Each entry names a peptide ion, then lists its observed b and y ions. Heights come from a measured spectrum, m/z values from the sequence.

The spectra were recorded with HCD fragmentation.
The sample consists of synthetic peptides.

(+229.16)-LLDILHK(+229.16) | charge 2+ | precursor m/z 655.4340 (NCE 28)
(343.254, 40.0) b1
(376.276, 59.0) y1
(456.338, 26.0) b2
(484.311, 6.0) y6++
(513.335, 54.0) y2
(571.365, 100.0) b3
(626.419, 38.0) y3
(684.449, 34.0) b4
(739.503, 68.0) y4
(797.533, 36.0) b5
(854.530, 22.0) y5
(934.592, 17.0) b6
(967.614, 23.0) y6

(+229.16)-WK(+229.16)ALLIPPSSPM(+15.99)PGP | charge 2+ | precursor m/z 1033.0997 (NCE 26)
(116.071, 3.0) y1
(173.092, 3.0) y2
(270.145, 44.0) y3
(417.180, 3.0) y4
(514.233, 19.0) y5
(601.265, 4.0) y6
(640.928, 2.0) b7++
(776.487, 5.0) b10++
(785.350, 4.0) y8
(882.403, 77.0) y9
(898.531, 32.0) b12++
(957.629, 4.0) b4
(975.568, 7.0) b14++
(1070.713, 16.0) b5
(1183.797, 100.0) b6
(1551.966, 5.0) b10
(1796.054, 2.0) b12

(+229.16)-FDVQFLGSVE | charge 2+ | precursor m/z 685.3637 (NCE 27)
(148.060, 9.0) y1
(247.129, 23.0) y2
(334.161, 2.0) y3
(391.182, 6.0) y4
(492.266, 5.0) b2
(504.266, 4.0) y5
(591.334, 8.0) b3
(651.335, 1.0) y6
(719.393, 66.0) b4
(866.461, 100.0) b5
(979.545, 34.0) b6
(1036.567, 19.0) b7
(1123.599, 30.0) b8
(1222.667, 1.0) b9

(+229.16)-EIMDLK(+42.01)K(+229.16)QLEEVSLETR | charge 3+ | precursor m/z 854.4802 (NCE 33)
(175.119, 25.0) y1
(276.167, 100.0) y2
(359.213, 25.0) b1
(405.209, 9.0) y3
(472.297, 16.0) b2
(603.337, 9.0) b3
(605.325, 12.0) y5
(679.910, 46.0) b7++
(704.394, 18.0) y6
(718.364, 58.0) b4
(743.939, 33.0) b8++
(780.943, 19.0) y11++
(800.481, 18.0) b9++
(831.448, 7.0) b5
(833.436, 27.0) y7
(865.002, 43.0) b10++
(865.996, 15.0) y12++
(922.538, 80.0) y13++
(929.523, 41.0) b11++
(962.479, 14.0) y8
(979.058, 24.0) b12++
(980.052, 26.0) y14++
(1001.554, 8.0) b6
(1022.574, 23.0) b13++
(1045.572, 16.0) y15++
(1075.563, 12.0) y9
(1079.116, 9.0) b14++
(1102.114, 26.0) y16++
(1143.637, 51.0) b15++
(1194.161, 12.0) b16++